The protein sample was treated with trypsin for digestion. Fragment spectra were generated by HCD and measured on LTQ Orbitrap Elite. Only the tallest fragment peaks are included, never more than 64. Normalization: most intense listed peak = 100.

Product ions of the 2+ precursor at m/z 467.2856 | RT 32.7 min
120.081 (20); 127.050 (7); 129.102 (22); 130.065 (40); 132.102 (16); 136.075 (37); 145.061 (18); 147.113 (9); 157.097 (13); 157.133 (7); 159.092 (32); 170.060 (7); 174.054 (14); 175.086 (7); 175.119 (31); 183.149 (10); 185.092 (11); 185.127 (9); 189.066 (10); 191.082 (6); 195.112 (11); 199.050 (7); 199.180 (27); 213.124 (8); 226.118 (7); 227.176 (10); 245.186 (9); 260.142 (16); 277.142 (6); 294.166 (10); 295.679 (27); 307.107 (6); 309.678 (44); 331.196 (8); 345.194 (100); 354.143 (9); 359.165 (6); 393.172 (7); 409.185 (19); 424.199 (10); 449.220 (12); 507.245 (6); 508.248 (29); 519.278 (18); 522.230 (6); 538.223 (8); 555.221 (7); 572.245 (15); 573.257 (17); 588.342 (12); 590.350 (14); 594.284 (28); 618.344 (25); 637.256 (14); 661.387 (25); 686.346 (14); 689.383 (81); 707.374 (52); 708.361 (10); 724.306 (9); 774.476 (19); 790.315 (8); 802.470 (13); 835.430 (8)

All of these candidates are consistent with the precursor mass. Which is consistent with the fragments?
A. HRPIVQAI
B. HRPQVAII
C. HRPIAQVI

It's B: HRPQVAII.

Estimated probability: 95%
Matched peaks: y1 +I 132.102, y2 +I 245.186, b2 +HR 294.166, b4 +PQ 519.278, b4^2 260.142, b5 +V 618.344, b5^2 309.678, b6 +A 689.383, b6^2 345.194, b7 +I 802.470, y2-18 227.176, b2-17 277.142, a5 590.350, a6 661.387, a7 774.476